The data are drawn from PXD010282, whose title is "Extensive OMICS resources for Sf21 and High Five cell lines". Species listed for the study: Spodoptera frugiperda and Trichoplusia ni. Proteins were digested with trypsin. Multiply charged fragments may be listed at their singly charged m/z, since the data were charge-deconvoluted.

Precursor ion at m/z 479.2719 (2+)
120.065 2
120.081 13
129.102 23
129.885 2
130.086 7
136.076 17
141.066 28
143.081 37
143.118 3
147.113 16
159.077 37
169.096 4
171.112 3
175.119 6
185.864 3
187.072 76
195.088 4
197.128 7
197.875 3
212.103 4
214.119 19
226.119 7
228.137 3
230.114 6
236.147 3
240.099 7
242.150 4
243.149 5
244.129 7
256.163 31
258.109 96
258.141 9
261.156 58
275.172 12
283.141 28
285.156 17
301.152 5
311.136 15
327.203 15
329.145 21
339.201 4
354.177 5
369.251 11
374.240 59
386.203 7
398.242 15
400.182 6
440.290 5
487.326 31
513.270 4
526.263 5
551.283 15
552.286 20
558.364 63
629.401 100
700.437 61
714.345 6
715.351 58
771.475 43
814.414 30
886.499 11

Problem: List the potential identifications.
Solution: {"ADAAAAIINK": 0.99}

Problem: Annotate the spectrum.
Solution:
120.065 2 unassigned
120.081 13 unassigned
129.102 23 y1-18
129.885 2 unassigned
130.086 7 y1-17
136.076 17 unassigned
141.066 28 unassigned
143.081 37 int AA
143.118 3 unassigned
147.113 16 y1
159.077 37 a2
169.096 4 unassigned
171.112 3 unassigned
175.119 6 unassigned
185.864 3 unassigned
187.072 76 b2
195.088 4 unassigned
197.128 7 unassigned
197.875 3 unassigned
212.103 4 unassigned
214.119 19 int AAA
226.119 7 unassigned
228.137 3 int IN
230.114 6 a3
236.147 3 unassigned
240.099 7 b3-18
242.150 4 unassigned
243.149 5 unassigned
244.129 7 y2-17
256.163 31 unassigned
258.109 96 b3
258.141 9 unassigned
261.156 58 y2
275.172 12 unassigned
283.141 28 unassigned
285.156 17 int AAAA
301.152 5 a4
311.136 15 b4-18
327.203 15 int AAAI
329.145 21 b4
339.201 4 unassigned
354.177 5 unassigned
369.251 11 int AAII
374.240 59 y3
386.203 7 unassigned
398.242 15 unassigned
400.182 6 b5
440.290 5 unassigned
487.326 31 y4
513.270 4 unassigned
526.263 5 unassigned
551.283 15 unassigned
552.286 20 unassigned
558.364 63 y5
629.401 100 y6
700.437 61 y7
714.345 6 unassigned
715.351 58 unassigned
771.475 43 y8
814.414 30 unassigned
886.499 11 y9

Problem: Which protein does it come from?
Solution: Antichymotrypsin-1-like isoform X6 (LOC113502733, A0A7E5WHV3, Trichoplusia ni), residues 150 to 159.

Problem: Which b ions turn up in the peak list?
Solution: b2, b3, b4 and b5.